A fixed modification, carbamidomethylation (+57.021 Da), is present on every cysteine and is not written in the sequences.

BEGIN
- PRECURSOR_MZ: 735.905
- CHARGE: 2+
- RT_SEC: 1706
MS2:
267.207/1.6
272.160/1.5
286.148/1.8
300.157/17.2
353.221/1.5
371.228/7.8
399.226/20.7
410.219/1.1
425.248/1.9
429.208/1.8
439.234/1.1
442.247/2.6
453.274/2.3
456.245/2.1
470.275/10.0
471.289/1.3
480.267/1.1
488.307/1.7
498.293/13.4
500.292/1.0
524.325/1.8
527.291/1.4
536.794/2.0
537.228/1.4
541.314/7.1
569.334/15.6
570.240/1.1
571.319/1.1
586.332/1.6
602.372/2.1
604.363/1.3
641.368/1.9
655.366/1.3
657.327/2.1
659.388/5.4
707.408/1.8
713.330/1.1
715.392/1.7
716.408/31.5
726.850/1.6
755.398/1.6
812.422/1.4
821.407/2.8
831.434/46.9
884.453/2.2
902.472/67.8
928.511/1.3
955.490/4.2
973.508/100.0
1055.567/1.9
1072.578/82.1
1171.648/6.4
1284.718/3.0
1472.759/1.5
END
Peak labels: y5 at 602.372, y6 +G at 659.388, y7 +G at 716.408, y8 +D at 831.434, y9 +A at 902.472, y10 +A at 973.508, y11 +V at 1072.578, y11(2+) at 536.794, y12 +V at 1171.648, y12(2+) at 586.332, y13 +L at 1284.718, b3 +ADL at 300.157, b4 +V at 399.226, b5 +V at 498.293, b6 +A at 569.334, b8 +AD at 755.398, b9 +G at 812.422, y4-NH3 at 471.289, y6-H2O at 641.368, y9-H2O at 884.453, y10-H2O at 955.490, y11-NH3 at 1055.567, a3 at 272.160, a4 at 371.228
Possible identities:
1. ADLVVAADGGNSIIR: almost certain
Modifications: none
Chemical formula: C62H107N19O22
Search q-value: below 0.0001
Precursor neutral mass: 1469.795 Da
Stretches of unproven order: A1-D2, N11-R15

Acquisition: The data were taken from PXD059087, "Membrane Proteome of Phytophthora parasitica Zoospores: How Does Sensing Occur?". Species sampled: Phytophthora nicotianae. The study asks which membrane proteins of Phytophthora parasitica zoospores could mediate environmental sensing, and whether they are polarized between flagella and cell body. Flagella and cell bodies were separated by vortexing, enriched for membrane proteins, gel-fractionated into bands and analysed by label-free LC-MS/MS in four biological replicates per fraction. The proteins had been digested by trypsin. Which instrument? timsTOF Pro.